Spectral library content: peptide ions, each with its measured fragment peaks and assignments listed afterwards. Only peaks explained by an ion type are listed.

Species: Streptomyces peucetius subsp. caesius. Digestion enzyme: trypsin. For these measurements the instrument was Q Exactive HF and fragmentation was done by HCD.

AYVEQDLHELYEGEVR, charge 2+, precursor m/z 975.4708
1616.770(195) <y(13)>
1487.726(200) <y(12)>
1359.646(393) <y(11)>
1244.619(321) <y(10)>
1131.550(798) <y(9)>
1085.488(147) <b(9)>
994.485(529) <y(8)>
865.444(460) <y(7)>
752.354(273) <y(6)>
589.294(149) <y(5)>
460.254(316) <y(4)>
334.176(236) <b(3)>
274.187(999) <y(2)>
235.108(794) <b(2)>
229.117(192) <internal VE>
207.113(518) <a(2)>
175.119(480) <y(1)>
136.076(320) <immonium Y>
Estimated confidence: very strong, 99%

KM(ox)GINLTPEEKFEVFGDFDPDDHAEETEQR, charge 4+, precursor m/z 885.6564
1383.595(153) <y(23)++>
1326.556(470) <y(11)>
1129.559(134) <b(10)>
1114.481(133) <y(9)>
1003.924(97) <y(17)++>
999.446(217) <y(8)>
954.383(274) <y(16)++>
880.855(172) <y(15)++>
862.389(474) <y(7)>
794.821(115) <y(13)++>
791.353(334) <y(6)>
774.420(331) <b(7)>
760.354(105) <internal PEEKFE>
710.418(190) <b(7)-CH4SO>
673.373(152) <b(6)>
663.781(999) <y(11)++>
662.309(166) <y(5)>
654.774(133) <y(11)-H2O++>
557.743(146) <y(9)++>
533.268(187) <y(4)>
500.228(119) <y(8)++>
484.240(184) <internal PEEK>
387.185(135) <internal EEK>
356.145(173) <internal PEE>
320.124(99) <internal FGD>
303.178(403) <y(2)>
277.118(114) <internal FE>
Estimated confidence: very strong, 99%

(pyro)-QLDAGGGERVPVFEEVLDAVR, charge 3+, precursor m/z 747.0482
1162.583(703) <b(12)>
1077.563(577) <y(9)>
966.466(672) <b(10)>
914.976(483) <y(17)++>
867.395(382) <b(9)>
801.448(578) <y(7)>
672.403(664) <y(6)>
573.337(977) <y(5)>
460.251(658) <y(4)>
399.223(731) <internal VLDA>
345.225(766) <y(3)>
340.149(749) <b(3)>
286.140(723) <internal DAV>
197.129(999) <a(2)>
175.119(946) <y(1)>
Estimated confidence: very strong, 99%

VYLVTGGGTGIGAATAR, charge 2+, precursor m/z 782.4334
1301.721(75) <y(15)>
1188.634(258) <y(14)>
1089.565(882) <y(13)>
1071.558(57) <y(13)-H2O>
988.516(560) <y(12)>
931.496(223) <y(11)>
874.476(120) <y(10)>
817.454(70) <y(9)>
716.405(142) <y(8)>
659.379(43) <y(7)>
546.301(192) <y(6)>
376.224(439) <b(3)>
347.203(43) <y(3)>
277.155(106) <internal YL>
263.139(999) <b(2)>
249.160(66) <internal YL-CO>
235.144(472) <a(2)>
213.160(73) <internal LV>
201.123(94) <internal VT>
185.165(135) <internal LV-CO>
175.119(221) <y(1)>
171.113(70) <internal GI>
158.092(42) <y(1)-NH3>
136.076(309) <immonium Y>
Estimated confidence: very strong, 99%